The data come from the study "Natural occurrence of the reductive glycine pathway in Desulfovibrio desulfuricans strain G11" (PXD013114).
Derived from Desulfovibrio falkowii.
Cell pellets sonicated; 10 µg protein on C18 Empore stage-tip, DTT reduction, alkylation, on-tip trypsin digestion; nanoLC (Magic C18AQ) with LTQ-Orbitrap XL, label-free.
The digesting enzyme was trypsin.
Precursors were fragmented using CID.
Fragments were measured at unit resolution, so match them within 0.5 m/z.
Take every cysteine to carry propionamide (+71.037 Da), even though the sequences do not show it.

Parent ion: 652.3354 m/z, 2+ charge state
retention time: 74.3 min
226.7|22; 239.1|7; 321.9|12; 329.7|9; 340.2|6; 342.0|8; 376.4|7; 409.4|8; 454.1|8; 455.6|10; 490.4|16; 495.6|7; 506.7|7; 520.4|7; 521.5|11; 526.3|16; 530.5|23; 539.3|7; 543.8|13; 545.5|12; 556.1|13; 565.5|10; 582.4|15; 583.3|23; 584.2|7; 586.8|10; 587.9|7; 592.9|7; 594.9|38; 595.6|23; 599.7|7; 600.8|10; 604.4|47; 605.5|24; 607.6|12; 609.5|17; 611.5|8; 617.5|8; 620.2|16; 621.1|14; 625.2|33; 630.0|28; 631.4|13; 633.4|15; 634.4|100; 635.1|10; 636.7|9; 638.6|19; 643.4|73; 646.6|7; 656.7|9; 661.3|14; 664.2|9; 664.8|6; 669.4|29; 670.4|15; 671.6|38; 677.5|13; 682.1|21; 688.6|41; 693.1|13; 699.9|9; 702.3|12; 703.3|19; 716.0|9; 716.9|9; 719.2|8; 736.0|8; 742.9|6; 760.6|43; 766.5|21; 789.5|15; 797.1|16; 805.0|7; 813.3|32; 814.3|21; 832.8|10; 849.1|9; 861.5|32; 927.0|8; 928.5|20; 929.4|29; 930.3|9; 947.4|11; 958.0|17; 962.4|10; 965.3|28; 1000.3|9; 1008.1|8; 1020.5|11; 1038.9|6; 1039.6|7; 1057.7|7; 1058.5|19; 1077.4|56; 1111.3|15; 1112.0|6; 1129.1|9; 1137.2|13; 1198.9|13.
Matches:
1. ILDTTGVNWER [99%]
Chemical formula: C57H90N16O19 | Precursor error: -0.4 ppm | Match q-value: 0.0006 | Protein: Small ribosomal subunit protein uS13 (rpsM, A0ABQ0E990) | Species: Desulfovibrio falkowii | Precursor neutral mass: 1302.656 Da
Fragment annotation: 342.0 b3, 490.4 y3, 526.3 b5-H2O, 539.3 y9++, 583.3 b6-H2O, 584.2 b6-H2O isotope, 604.4 y4, 605.5 y4 isotope, 643.4 prec-H2O++, 703.3 y5, 760.6 y6, 861.5 y7, 962.4 y8, 1000.3 b9, 1077.4 y9